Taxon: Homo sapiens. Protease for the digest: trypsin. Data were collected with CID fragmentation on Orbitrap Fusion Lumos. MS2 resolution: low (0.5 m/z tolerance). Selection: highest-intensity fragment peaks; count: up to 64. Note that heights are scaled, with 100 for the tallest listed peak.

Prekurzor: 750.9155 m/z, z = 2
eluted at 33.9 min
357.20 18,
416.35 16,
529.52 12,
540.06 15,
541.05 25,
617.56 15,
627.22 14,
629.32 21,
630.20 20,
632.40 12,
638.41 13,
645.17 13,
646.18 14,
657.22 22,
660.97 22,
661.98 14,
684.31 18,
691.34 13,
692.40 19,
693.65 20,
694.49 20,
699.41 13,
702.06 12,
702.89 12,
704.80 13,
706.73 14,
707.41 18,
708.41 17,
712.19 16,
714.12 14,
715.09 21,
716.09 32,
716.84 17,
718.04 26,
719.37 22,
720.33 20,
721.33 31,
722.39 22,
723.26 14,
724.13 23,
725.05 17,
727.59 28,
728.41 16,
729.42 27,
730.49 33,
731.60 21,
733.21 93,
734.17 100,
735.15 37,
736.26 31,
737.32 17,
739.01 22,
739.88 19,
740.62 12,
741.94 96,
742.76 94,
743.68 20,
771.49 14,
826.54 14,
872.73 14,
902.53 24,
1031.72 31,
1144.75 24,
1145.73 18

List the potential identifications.
NEILEMNKLIQR (99%)

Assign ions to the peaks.
357.20  b3
416.35  y3
529.52  y4
730.49  b6
741.94  parent-H2O++
771.49  y6
826.54  b7-H2O
902.53  y7
1031.72  y8
1144.75  y9
1145.73  y9 13C

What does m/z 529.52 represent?
The m/z 529.52 peak is y4, meaning the last 4 residues (LIQR), charge 1+.

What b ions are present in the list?
b3 and b6.